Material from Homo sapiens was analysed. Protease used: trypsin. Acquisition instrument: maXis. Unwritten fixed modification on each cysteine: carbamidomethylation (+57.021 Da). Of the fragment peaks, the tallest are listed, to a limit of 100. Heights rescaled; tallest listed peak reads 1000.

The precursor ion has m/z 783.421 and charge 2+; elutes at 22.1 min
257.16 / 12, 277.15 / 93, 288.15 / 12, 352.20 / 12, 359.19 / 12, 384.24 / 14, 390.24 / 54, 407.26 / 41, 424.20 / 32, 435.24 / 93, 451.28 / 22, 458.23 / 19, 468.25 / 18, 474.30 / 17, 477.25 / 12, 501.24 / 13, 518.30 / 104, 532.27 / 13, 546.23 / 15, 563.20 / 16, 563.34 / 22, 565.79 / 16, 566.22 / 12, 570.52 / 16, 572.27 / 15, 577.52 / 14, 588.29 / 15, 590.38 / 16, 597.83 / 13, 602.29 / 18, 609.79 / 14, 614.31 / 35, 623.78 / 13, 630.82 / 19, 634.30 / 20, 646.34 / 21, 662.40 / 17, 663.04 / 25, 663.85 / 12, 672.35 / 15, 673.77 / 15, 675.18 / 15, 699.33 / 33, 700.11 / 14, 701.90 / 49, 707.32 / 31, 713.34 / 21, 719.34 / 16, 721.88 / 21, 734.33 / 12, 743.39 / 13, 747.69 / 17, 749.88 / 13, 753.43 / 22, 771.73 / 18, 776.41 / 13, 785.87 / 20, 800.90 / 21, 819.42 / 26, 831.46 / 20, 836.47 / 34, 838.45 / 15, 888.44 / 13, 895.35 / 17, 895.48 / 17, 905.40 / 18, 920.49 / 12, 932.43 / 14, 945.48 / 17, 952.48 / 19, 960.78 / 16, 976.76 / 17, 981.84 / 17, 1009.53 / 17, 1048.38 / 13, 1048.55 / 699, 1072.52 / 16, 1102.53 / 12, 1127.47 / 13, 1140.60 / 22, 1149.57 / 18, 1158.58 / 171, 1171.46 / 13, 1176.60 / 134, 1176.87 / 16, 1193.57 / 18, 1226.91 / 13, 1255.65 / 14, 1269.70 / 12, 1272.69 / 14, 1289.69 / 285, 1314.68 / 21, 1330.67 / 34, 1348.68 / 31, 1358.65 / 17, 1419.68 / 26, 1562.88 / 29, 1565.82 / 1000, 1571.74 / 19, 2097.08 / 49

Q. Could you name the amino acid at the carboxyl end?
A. That is arginine (R).

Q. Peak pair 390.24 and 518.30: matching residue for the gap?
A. It works out to 128.06, which fits glutamine (Q) (residue mass 128.06).

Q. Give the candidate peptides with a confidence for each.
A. YLIQPDSSVKPYR
Certainty: 99%

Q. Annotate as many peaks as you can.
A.
* 277.15 = b(2)
* 390.24 = b(3)
* 435.24 = y(3)
* 518.30 = b(4)
* 563.34 = y(4)
* 614.31 = int(PDSSVK)
* 662.40 = y(5)
* 819.42 = y(7)-NH3
* 836.47 = y(7)
* 1048.55 = y(9)
* 1158.58 = y(10)-H2O
* 1176.60 = y(10)
* 1289.69 = y(11)

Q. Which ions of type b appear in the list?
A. b2, b3 and b4.

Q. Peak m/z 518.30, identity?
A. m/z 518.30 corresponds to b(4), i.e. the first 4 residues (YLIQ), charge 1+.